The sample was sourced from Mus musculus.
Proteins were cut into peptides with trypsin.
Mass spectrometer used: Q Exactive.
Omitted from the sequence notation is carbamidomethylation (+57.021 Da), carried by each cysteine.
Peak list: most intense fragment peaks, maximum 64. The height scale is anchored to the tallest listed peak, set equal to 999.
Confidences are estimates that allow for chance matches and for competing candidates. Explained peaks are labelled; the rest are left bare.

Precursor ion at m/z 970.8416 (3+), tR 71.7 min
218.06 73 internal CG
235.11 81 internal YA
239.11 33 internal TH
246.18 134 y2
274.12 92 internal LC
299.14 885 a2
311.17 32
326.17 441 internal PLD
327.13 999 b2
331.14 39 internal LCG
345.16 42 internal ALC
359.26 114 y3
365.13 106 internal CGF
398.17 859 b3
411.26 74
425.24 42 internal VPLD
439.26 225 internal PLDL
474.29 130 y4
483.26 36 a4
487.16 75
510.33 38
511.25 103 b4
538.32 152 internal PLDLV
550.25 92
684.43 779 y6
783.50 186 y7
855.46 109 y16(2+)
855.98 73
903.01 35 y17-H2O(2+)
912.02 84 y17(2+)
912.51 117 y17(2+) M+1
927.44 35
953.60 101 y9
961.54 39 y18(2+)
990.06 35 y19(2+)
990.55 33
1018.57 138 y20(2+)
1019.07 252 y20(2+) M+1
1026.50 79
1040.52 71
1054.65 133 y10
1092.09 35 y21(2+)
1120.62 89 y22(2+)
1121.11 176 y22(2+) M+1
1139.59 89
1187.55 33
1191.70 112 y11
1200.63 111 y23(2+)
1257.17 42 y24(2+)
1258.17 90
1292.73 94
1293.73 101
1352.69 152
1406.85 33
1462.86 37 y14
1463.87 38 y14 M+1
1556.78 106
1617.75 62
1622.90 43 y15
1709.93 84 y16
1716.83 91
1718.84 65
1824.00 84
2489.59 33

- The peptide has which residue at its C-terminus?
  K = lysine.

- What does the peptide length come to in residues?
  Number of residues: 27.

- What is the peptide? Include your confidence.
  YYALCGFGGVLSCGLTHTAVVPLDLVK (99%)

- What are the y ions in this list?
  y2, y3, y4, y6, y7, y9, y10, y11, y14, y15, y16, y17, y18, y19, y20, y21, y22, y23 and y24.

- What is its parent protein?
  Solute carrier family 25 member 3 (Slc25a3, Q8VEM8), residues 59 to 85.

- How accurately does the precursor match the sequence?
  With a calculated m/z of 970.8346, the error comes to +7.2 ppm.